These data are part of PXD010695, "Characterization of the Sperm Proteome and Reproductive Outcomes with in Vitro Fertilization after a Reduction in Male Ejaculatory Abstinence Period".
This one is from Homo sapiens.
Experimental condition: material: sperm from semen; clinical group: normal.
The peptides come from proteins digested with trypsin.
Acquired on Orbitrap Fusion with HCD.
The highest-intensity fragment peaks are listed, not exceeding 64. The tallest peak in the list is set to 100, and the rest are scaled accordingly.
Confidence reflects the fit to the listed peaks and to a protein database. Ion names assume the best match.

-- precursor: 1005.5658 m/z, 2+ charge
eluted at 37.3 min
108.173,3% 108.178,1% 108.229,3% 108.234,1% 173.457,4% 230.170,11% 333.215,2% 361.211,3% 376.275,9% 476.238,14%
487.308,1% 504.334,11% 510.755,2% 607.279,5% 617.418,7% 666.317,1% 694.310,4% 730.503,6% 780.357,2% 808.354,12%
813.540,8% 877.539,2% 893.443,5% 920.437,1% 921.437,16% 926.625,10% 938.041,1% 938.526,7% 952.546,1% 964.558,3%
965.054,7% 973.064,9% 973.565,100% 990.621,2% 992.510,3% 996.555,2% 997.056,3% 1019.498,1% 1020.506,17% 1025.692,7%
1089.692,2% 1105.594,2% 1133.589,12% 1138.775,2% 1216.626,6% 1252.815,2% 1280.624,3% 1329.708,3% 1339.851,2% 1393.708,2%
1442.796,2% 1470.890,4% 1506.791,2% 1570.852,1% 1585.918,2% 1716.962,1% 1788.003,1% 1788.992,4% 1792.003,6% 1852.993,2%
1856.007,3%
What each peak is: whole tag 230.170; a1 333.215; b1 361.211; y1 376.275; b2 476.238; y2-NH3 487.308; y2 504.334; b3 607.279; y3 617.418; a4 666.317; b4 694.310; y4 730.503; a5 780.357; b5 808.354; y5-CH4SO 813.540; y5 877.539; a6 893.443; b6 921.437; y6-CH4SO 926.625; precursor-CH4SO^2+ 973.565; y6 990.621; a7 992.510; precursor-H2O^2+ 996.555; precursor-NH3^2+ 997.056; b7 1020.506; y7-CH4SO 1025.692; y7 1089.692; a8 1105.594; b8 1133.589; y8-CH4SO 1138.775; b9-CH4SO 1216.626; y9-CH4SO 1252.815; b9 1280.624; b10-CH4SO 1329.708; y10-CH4SO 1339.851; b10 1393.708; b11-CH4SO 1442.796; y11-CH4SO 1470.890; b11 1506.791; b12-CH4SO 1570.852; y12-CH4SO 1585.918
Proposed peptide: (+229.16)-MDMSNIVLM(+15.99)LIQK(+229.16) (very strong, 99%)
Mods: a TMT 6/10/11-plex tag on the N-terminus, oxidation on M9 and a TMT 6/10/11-plex tag on K13
Calculated mass: 2009.1129 Da
Explained intensity: 83%
Bond coverage: 12 of 12
Source protein: A-kinase anchor protein 4 (AKAP4, Q5JQC9)
Protein's organism: Homo sapiens
Measured neutral mass: 2009.117 Da
Residues the ladder does not order: none